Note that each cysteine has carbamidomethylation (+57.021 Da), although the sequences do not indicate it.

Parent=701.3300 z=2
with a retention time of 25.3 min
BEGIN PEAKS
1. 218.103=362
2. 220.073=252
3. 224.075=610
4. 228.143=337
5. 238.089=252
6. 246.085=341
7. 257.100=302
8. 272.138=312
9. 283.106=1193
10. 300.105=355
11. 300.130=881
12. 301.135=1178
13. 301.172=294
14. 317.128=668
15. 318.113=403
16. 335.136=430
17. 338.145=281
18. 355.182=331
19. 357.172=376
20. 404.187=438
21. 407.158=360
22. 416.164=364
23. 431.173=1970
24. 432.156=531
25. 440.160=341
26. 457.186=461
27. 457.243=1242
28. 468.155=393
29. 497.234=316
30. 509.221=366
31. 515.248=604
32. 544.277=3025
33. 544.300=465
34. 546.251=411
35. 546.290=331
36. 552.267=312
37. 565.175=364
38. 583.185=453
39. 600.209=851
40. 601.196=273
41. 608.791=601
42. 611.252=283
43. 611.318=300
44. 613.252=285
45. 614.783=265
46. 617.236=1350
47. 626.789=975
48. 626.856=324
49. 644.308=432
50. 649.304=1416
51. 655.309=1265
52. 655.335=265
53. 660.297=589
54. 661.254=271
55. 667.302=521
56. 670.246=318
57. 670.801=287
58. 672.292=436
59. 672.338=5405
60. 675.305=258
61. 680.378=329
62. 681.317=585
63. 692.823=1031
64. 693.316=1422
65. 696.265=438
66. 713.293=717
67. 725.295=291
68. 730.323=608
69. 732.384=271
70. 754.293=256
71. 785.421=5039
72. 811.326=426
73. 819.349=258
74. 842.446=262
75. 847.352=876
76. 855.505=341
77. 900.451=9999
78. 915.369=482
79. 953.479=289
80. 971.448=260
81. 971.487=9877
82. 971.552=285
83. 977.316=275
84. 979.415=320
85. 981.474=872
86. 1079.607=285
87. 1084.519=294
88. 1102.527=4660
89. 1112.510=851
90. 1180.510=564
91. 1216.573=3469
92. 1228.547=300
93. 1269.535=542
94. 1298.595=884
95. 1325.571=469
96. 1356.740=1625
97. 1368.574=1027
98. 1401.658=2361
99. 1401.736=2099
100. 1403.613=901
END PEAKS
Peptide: NANMADIQSYFK
Posterior probability: 99%
Modifications: none | Chemical formula: C61H92N16O20S | Error: +4.3 ppm | Intensity explained: 62% | Bond coverage: 9 of 11 | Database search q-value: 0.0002 | Organism: Plasmodium berghei | Order not shown by the fragments: Y10-K12
Peak labels:
272.138 a3
283.106 b3-NH3
300.130 b3
317.128 internal-ANM
318.113 internal-MAD
431.173 b4
432.156 internal-NMAD
457.243 y3
544.277 y4
600.209 b6-NH3
608.791 y10(2+)
617.236 b6
644.308 y11(2+)
655.309 y5-NH3
672.338 y5
692.823 p-NH3(2+)
713.293 b7-NH3
730.323 b7
785.421 y6
900.451 y7
953.479 y8-H2O
971.487 y8
1084.519 y9-H2O
1102.527 y9
1216.573 y10
1401.658 p

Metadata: Cleaved with trypsin. Data were collected on timsTOF Pro.